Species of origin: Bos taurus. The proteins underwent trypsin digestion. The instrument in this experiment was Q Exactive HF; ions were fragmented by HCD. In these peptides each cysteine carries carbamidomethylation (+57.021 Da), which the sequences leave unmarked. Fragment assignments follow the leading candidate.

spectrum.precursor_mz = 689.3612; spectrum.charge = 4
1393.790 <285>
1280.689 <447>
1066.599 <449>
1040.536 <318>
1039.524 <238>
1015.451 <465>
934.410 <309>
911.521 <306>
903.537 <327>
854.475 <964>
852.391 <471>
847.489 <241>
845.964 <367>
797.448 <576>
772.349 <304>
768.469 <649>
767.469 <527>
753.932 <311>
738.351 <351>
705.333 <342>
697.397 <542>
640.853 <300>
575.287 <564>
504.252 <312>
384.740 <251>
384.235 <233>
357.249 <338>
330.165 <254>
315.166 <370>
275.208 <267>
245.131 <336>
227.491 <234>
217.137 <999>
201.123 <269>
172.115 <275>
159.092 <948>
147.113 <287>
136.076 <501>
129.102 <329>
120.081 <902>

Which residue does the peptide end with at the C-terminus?
It is lysine (K).

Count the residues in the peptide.
The peptide is 23 residues long.

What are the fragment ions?
y1-H2O = 129.102, Imm-Y = 136.076, y1 = 147.113, internal SL = 201.123, a2 = 217.137, b2 = 245.131, y2 = 275.208, internal INS = 315.166, internal LTD = 330.165, y10^2+ = 640.853, y11^2+ = 697.397, y12^2+ = 753.932, y13^2+ = 797.448, y14-NH3^2+ = 845.964, y14^2+ = 854.475, y7 = 903.537, b8 = 934.410, y8 = 1066.599, y10 = 1280.689, y11 = 1393.790

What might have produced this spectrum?
MLTDLECAINSLIDVYHKYSLKK - 99%

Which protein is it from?
Protein S100-A8 (S100A8, P28782), residues 1 to 23; number of other genes with the same peptide: 1.